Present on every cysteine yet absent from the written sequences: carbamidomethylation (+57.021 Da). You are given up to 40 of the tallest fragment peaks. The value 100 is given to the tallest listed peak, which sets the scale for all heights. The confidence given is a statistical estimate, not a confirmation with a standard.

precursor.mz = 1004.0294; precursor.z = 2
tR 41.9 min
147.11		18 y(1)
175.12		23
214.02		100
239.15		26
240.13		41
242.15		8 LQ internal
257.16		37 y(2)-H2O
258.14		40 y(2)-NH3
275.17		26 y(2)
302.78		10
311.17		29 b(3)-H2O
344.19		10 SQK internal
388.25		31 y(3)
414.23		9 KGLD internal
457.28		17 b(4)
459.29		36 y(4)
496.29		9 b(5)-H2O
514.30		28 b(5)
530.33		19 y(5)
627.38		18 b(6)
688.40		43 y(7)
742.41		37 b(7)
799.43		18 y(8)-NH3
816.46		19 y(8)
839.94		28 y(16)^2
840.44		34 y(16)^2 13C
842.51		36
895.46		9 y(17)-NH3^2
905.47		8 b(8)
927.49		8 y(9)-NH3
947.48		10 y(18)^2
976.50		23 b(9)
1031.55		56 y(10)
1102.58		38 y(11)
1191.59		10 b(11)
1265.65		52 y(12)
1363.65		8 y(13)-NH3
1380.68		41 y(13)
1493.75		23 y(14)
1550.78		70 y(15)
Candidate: ISQKGLDYASQQGTAALQK (very high)
Chemical formula: C86H143N25O30
Error: +0.5 ppm
Backbone bonds with an ion: 15 of 18
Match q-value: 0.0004
Precursor neutral mass: 2006.044 Da
Residues the ladder does not order: S2-Q3, S10-Q11, G13-T14

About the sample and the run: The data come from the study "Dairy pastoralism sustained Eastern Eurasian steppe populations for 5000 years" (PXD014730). Sample details: organism: Homo sapiens (ancient); material: dental calculus; extract: demineralized, SP3 protein extraction. Proteolysis: trypsin. Mass spectrometer: Q Exactive.